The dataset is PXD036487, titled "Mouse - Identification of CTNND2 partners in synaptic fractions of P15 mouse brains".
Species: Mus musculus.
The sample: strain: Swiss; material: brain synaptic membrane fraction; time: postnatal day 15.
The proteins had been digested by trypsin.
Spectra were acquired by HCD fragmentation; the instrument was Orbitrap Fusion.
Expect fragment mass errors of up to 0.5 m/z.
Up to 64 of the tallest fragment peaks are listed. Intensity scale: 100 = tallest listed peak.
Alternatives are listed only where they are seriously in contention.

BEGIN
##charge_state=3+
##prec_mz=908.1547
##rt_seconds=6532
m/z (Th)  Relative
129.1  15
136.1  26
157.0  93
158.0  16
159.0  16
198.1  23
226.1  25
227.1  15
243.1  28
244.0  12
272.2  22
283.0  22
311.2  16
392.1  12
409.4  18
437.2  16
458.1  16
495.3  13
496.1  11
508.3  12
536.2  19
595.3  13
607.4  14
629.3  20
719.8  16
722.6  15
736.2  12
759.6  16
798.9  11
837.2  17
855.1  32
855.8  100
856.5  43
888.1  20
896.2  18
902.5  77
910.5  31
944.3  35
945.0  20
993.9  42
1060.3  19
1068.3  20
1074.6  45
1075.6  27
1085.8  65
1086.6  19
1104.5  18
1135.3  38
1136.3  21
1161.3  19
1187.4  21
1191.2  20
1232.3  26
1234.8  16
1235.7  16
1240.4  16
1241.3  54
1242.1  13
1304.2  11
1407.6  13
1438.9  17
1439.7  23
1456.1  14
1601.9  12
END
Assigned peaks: 136.1 imm(Y) | 157.0 y1-H2O | 159.0 imm(W) | 226.1 b2-NH3 | 243.1 b2 | 272.2 y2 | 437.2 b4-NH3 | 458.1 y3 | 536.2 b5-NH3 | 719.8 y13^2+ | 759.6 b15-H2O^2+ | 837.2 y15^2+ | 902.5 precursor-H2O^3+ | 944.3 y17^2+ | 993.9 y18^2+ | 1074.6 y9 | 1075.6 y9 isotope | 1085.8 y20^2+ | 1104.5 b11-NH3 | 1135.3 y21^2+ | 1187.4 y10 | 1438.9 y13 | 1601.9 y14
Possible sequences:
- QNPNVALVLTAYGGHIGFLEGIWPR 0.99
Mods: none | Elemental formula: C127H192N34O33 | Precursor mass error: +1.2 ppm | Explained intensity: 45% | Bond coverage: 12 of 24 | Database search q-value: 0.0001 | Taxon: Mus musculus | Order not fixed by the main ion series: Q1-N2, P3-N4, A6-L7, L9-T10, G13-H15, G17-I22, P24-R25